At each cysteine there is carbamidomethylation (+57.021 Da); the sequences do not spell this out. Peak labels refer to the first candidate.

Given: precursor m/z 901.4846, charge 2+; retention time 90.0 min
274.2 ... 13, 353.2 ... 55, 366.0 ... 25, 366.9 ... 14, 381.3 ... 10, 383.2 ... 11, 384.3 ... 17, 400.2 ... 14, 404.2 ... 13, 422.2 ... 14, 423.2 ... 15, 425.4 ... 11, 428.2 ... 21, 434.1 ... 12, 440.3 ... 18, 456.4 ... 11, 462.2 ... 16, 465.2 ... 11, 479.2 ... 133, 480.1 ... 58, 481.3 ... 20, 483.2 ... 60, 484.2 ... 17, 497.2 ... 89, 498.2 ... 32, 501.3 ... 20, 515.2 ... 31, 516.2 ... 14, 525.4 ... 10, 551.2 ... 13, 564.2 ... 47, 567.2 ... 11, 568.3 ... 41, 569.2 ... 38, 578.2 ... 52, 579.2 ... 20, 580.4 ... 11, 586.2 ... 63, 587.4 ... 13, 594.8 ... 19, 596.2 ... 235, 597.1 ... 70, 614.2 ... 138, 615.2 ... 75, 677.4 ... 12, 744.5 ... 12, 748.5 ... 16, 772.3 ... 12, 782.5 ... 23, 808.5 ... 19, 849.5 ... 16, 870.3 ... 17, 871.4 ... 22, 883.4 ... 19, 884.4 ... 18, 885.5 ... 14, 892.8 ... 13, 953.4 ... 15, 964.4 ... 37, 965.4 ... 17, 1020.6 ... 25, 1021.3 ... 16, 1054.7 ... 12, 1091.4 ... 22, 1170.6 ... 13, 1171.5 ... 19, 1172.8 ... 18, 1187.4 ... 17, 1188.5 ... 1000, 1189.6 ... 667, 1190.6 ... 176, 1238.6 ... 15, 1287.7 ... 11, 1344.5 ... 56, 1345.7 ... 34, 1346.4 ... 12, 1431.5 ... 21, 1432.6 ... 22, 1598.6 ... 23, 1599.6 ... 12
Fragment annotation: 564.2 -> y5; 1020.6 -> y10; 1091.4 -> y11; 1188.5 -> y12; 1344.5 -> y14; 1431.5 -> y15; 515.2 -> b6; 614.2 -> b7; 353.2 -> b4-H2O; 497.2 -> b6-H2O; 596.2 -> b7-H2O; 586.2 -> a7; 498.2 -> b6-H2O M+1; 516.2 -> b6 M+1; 597.1 -> b7-H2O M+1; 1189.6 -> y12 M+1; 1345.7 -> y14 M+1; 1432.6 -> y15 M+1
Best hit: SVALSGVPAGNTALCTVGK, 99%
Mods: only the fixed ones
Chemical formula: C76H132N22O26S

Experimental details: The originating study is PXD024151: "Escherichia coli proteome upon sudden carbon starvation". The biological source of the sample is Escherichia coli. Sample details: material: cells. Enzymatic digestion was performed using trypsin. Fragmentation: CID; instrument: LTQ Orbitrap Elite. The fragment scans are low resolution (about ±0.5 m/z).